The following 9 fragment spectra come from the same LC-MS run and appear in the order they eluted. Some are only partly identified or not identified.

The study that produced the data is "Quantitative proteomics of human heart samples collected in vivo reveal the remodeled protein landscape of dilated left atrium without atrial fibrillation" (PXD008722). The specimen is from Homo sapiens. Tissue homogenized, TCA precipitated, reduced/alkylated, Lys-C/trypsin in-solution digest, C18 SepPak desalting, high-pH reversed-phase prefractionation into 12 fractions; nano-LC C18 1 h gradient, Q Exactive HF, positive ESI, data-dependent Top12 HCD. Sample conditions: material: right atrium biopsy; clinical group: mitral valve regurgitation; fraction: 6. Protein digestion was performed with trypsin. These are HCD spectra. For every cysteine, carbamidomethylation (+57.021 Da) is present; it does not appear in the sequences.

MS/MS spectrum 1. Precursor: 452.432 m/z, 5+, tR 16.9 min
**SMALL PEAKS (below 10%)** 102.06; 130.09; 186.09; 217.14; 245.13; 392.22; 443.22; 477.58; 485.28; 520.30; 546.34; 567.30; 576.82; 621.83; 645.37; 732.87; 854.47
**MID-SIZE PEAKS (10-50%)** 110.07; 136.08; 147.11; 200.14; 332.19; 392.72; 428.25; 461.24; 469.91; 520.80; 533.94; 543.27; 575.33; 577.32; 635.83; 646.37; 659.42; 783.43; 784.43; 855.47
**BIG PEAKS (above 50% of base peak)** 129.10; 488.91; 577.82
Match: SSRPIRDSSGNLHGYVAEGGAK
How sure: 90%
Peak identities: 102.06 [immonium E], 110.07 [immonium H], 129.10 [y1-H2O], 130.09 [y1-NH3], 136.08 [immonium Y], 147.11 [y1], 186.09 [GGA internal], 200.14 [y2-H2O], 332.19 [y4], 443.22 [y5-H2O], 469.91 [b13^3], 488.91 [b14^3], 543.27 [b15^3], 635.83 [b12^2], 732.87 [b14^2]

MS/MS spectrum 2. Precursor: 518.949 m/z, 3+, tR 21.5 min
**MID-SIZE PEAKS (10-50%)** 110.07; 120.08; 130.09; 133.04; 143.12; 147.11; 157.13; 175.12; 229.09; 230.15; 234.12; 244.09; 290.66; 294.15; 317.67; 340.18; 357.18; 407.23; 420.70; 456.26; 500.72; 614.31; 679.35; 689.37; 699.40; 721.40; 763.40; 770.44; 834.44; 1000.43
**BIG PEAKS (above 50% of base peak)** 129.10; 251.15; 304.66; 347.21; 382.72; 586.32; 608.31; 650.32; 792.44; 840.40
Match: LHKNDIAINELM[Oxidation]K
How sure: 99%
Peak identities: 110.07 [immonium H], 129.10 [y1-H2O], 130.09 [y1-NH3], 147.11 [y1], 230.15 [y2-CH4SO], 251.15 [b2], 294.15 [y2], 304.66 [b5^2], 357.18 [INE internal], 407.23 [y3], 586.32 [y5-CH4SO], 608.31 [b5], 650.32 [y5], 699.40 [y6-CH4SO], 721.40 [b6], 763.40 [y6], 770.44 [y7-CH4SO], 792.44 [b7], 834.44 [y7]

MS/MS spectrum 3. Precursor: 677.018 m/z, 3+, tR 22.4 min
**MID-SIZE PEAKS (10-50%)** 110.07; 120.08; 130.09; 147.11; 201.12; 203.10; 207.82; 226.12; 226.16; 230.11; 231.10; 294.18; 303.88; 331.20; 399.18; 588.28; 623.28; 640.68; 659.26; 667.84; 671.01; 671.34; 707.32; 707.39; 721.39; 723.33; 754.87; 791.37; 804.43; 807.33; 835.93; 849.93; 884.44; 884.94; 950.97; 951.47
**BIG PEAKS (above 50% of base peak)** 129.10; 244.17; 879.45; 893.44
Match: GSVFLRNPSRNNVPCSPK
How sure: 60%
Peak identities: 120.08 [immonium F], 129.10 [y1-H2O], 130.09 [y1-NH3], 147.11 [y1], 226.12 [b3-H2O], 226.16 [y2-H2O], 244.17 [y2], 331.20 [y3], 588.28 [y5], 671.01 [prec-H2O^3], 671.34 [prec-NH3^3], 721.39 [b13^2], 754.87 [y13-NH3^2], 849.93 [b15^2], 884.44 [b16-H2O^2], 884.94 [b16-H2O^2 13C], 893.44 [b16^2]

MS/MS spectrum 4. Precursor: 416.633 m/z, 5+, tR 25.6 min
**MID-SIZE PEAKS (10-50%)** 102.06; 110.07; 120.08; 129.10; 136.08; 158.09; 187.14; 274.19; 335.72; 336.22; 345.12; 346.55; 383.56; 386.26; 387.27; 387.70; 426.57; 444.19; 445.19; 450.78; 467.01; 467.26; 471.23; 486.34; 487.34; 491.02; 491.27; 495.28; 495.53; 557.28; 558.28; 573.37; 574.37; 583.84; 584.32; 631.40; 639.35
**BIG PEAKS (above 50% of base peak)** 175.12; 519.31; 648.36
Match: TLREQGVEEHETLLLRR
How sure: 90%
Peak identities: 102.06 [immonium E], 110.07 [immonium H], 158.09 [y1-NH3], 175.12 [y1], 187.14 [a2], 346.55 [y8^3], 386.26 [y6^2], 450.78 [y7^2], 471.23 [REQG internal], 519.31 [y8^2], 583.84 [y9^2], 639.35 [y10-H2O^2], 648.36 [y10^2]

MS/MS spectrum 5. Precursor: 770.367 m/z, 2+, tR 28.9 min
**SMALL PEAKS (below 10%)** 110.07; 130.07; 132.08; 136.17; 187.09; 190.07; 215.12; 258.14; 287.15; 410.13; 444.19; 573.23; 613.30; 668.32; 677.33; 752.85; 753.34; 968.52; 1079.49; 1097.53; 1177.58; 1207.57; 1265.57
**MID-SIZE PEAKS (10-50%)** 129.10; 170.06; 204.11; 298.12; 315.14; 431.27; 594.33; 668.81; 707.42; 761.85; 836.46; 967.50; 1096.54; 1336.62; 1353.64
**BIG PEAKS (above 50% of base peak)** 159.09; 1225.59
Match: WQEEMELYRQK
How sure: 99%
Peak identities: 129.10 [y1-H2O], 159.09 [immonium W], 258.14 [y2-NH3], 287.15 [a2], 298.12 [b2-NH3], 315.14 [b2], 431.27 [y3], 444.19 [b3], 573.23 [b4], 594.33 [y4], 613.30 [y9^2], 668.32 [y10-H2O^2], 668.81 [y10-NH3^2], 677.33 [y10^2], 707.42 [y5], 761.85 [prec-NH3^2], 836.46 [y6], 967.50 [y7], 1096.54 [y8], 1207.57 [y9-H2O], 1225.59 [y9], 1265.57 [b9], 1336.62 [y10-NH3], 1353.64 [y10]

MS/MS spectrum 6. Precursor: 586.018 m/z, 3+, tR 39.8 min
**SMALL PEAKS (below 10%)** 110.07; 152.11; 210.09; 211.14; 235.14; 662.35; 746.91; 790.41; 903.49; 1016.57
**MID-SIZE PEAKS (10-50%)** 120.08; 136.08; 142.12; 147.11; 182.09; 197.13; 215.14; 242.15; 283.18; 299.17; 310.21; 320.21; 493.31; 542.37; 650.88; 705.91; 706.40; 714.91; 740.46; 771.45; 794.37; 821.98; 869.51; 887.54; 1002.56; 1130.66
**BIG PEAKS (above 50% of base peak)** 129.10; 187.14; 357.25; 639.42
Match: LTIQGLKDFTPGKPLK
How sure: 99%
Peak identities: 120.08 [immonium F], 129.10 [y1-H2O], 147.11 [y1], 187.14 [a2], 197.13 [b2-H2O], 211.14 [PL internal], 215.14 [b2], 242.15 [IQ internal], 283.18 [PGK internal], 299.17 [IQG internal], 310.21 [b3-H2O], 320.21 [y6^2], 357.25 [y3], 493.31 [PGKPL internal], 542.37 [y5], 639.42 [y6], 650.88 [y12^2], 705.91 [y13-H2O^2], 706.40 [y13-NH3^2], 714.91 [y13^2], 740.46 [y7], 771.45 [y14^2], 821.98 [y15^2], 869.51 [b8], 887.54 [y8], 1002.56 [y9], 1016.57 [b9], 1130.66 [y10]

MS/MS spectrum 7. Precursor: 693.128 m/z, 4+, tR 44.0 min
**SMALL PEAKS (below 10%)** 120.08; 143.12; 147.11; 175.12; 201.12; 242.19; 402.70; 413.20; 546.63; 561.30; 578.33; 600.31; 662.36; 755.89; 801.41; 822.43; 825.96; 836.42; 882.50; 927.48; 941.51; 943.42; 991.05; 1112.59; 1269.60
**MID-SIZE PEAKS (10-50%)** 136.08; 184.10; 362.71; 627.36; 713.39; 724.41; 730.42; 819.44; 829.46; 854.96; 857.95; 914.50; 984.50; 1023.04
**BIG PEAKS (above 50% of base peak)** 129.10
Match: RIQTYLQSTKPIIDLYEEM[Oxidation]GKVK
How sure: 60%
Peak identities: 129.10 [y1-H2O], 136.08 [immonium Y], 147.11 [y1], 561.30 [y5-NH3], 578.33 [y5], 662.36 [b5], 829.46 [b14^2], 836.42 [y7]

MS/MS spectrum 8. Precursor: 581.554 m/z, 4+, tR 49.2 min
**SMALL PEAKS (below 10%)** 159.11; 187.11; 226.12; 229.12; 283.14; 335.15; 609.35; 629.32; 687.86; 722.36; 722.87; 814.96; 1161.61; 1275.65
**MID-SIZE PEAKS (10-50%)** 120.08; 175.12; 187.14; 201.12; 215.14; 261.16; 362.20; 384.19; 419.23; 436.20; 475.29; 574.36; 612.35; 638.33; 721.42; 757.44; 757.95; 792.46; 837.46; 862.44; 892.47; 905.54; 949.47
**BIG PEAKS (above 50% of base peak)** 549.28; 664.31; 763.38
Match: LTGM[Oxidation]AFRVPTANVSVVDLTCR
How sure: 99%
Peak identities: 120.08 [immonium F], 159.11 [VS-CO internal], 175.12 [y1], 187.11 [VS internal], 187.14 [a2], 201.12 [DL-CO internal], 215.14 [b2], 229.12 [DL internal], 335.15 [y2], 384.19 [PTAN internal], 436.20 [y3], 549.28 [y4], 629.32 [b12-H2O^2], 638.33 [b12^2], 664.31 [y5], 687.86 [b13^2], 763.38 [y6], 862.44 [y7], 892.47 [b8], 949.47 [y8], 1161.61 [b11], 1275.65 [b12]

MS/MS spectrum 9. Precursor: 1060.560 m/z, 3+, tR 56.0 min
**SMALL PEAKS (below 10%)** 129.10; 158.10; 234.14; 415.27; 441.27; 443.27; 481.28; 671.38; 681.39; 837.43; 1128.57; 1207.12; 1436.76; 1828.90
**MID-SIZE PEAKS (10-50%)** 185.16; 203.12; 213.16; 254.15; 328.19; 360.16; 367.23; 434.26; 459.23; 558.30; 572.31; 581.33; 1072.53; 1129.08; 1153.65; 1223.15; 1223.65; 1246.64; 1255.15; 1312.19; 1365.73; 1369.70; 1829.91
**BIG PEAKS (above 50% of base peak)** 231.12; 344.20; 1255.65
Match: MVLVDLPGVINTVTSGM[Oxidation]APDTKETIFSISK
How sure: 90%
Peak identities: 129.10 [y1-H2O], 185.16 [VL-CO internal], 203.12 [a2], 213.16 [VL internal], 231.12 [b2], 234.14 [y2], 254.15 [PGV internal], 328.19 [LVD internal], 344.20 [b3], 367.23 [LPGV internal], 415.27 [a4], 434.26 [y4], 441.27 [LVDL internal], 443.27 [b4], 481.28 [PGVIN internal], 558.30 [b5], 581.33 [y5], 671.38 [b6], 1153.65 [y10], 1223.15 [y24-CH4SO^2], 1223.65 [y24-CH4SO^2 13C], 1246.64 [y24-NH3^2], 1255.15 [y24^2], 1365.73 [y12], 1436.76 [y13], 1828.90 [y17], 1829.91 [y17 13C]